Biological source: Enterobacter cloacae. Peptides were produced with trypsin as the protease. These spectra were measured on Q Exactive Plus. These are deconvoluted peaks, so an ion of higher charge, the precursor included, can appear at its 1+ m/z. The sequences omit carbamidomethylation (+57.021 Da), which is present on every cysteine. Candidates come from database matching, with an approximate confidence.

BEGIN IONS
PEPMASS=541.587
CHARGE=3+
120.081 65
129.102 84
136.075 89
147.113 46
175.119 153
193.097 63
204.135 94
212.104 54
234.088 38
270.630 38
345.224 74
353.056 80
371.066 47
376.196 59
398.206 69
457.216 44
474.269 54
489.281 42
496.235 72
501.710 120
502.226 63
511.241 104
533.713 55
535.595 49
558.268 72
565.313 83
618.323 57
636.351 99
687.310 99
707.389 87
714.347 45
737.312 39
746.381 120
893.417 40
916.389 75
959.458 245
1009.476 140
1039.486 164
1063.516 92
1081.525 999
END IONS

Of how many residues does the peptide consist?
A total of 14 residues.

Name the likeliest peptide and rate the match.
RGENTENDAAFDRK (0.99)

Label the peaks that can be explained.
687.310 -> b6; 636.351 -> y5; 707.389 -> y6; 129.102 -> y1-H2O; 565.313 -> y4; 916.389 -> b8; 558.268 -> b5; 120.081 -> imm(F); 535.595 -> precursor-H2O+++; 147.113 -> y1; 457.216 -> b4; 270.630 -> b5-H2O++

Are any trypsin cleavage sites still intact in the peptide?
Missed sites: 2, after R1 and R13.

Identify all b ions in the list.
b4, b5, b6 and b8.

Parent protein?
protein-secreting ATPase (HWQ14_14620, A0A7H8UG38), residues 389 to 402.